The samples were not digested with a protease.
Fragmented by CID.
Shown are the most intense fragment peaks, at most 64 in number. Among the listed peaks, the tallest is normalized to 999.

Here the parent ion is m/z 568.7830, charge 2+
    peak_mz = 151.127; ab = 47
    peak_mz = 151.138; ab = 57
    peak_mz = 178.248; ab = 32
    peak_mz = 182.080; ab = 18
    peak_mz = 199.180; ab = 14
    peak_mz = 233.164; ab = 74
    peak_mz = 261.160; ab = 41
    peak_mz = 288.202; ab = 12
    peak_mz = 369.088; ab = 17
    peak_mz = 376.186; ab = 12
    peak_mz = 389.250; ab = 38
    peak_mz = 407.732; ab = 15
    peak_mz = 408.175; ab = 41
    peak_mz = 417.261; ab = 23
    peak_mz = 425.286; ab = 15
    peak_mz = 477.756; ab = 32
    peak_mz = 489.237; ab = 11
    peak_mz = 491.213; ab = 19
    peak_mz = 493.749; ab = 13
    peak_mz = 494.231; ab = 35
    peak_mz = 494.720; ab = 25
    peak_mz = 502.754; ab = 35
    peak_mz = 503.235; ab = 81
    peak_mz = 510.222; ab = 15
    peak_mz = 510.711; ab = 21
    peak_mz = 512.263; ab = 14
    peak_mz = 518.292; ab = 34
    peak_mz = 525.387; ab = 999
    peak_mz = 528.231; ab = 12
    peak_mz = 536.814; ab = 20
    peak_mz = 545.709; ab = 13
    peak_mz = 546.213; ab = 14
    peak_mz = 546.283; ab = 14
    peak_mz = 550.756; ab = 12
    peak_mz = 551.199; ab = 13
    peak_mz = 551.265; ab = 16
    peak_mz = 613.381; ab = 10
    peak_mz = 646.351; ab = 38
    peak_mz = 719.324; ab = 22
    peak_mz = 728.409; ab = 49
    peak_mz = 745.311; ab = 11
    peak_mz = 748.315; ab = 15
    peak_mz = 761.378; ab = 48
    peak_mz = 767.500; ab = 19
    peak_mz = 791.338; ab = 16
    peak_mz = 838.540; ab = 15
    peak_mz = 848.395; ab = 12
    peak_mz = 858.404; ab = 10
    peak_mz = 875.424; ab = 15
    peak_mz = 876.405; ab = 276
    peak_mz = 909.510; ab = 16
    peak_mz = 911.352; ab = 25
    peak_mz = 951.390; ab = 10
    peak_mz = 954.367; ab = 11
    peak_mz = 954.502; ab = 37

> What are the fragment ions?
y7 = 876.405, b8 2+ = 503.235, a2 = 233.164, y6 = 761.378, b2 = 261.160, y5 = 646.351, y3 = 389.250, b8-H2O 2+ = 494.231, y4 = 518.292, b8-NH3 2+ = 494.720, b4 = 491.213, b6 = 748.315, b3 = 376.186, y2 = 288.202

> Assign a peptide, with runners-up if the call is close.
FLDDQETRL
Certainty: almost certain
Other possibilities: none found
Looks chimeric with: FIRPVDPEY, charge 2, m/z 568.29; its peaks: y1 = 182.080, y3 = 408.175, b3 = 417.261, b5 = 613.381, y6 = 719.324, b6 = 728.409, y7 = 875.424, b8 = 954.502